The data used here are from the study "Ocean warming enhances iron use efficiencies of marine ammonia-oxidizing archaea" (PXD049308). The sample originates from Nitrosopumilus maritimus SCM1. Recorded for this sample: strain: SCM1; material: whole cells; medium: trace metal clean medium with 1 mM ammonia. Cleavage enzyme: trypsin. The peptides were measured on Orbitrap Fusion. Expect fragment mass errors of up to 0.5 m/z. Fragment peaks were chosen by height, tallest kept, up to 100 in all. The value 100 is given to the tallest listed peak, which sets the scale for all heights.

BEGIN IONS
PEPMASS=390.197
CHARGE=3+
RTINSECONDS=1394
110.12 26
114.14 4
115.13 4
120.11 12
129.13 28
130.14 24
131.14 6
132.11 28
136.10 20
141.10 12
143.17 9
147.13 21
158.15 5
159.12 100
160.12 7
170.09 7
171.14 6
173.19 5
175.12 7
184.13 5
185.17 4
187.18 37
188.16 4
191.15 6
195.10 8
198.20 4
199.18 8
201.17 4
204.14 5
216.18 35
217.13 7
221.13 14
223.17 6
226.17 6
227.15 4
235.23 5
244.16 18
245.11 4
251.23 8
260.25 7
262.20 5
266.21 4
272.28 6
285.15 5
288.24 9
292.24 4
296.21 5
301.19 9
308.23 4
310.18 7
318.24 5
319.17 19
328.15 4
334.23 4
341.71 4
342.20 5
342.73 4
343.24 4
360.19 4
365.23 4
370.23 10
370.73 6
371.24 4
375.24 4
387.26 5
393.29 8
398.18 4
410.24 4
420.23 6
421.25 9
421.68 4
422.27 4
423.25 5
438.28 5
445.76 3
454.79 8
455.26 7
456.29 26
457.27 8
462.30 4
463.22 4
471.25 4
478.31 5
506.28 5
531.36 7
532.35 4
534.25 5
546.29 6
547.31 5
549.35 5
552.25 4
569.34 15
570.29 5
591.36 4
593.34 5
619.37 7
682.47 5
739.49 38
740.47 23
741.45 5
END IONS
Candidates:
1. DAGWGLLHGDK - 99%
Mods: none | Calculated monoisotopic mass: 1167.5673 Da | Matched intensity: 45% | Bonds covered: 8 of 10 | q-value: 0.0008 | Source protein: Peptide chain release factor subunit 1 (prf1, A9A1E3) | Position in protein: 159-169 | Species: Nitrosopumilus maritimus
Interpreted peaks: 147.13 y1 | 262.20 y2 | 319.17 y3 | 456.29 y4 | 569.34 y5 | 682.47 y6 | 739.49 y7 | 370.23 y7++ | 187.18 b2 | 129.13 y1-H2O | 216.18 a3 | 244.16 b3 or b5++ | 110.12 imm H | 159.12 imm W | 457.27 y4 isotope | 570.29 y5 isotope | 740.47 y7 isotope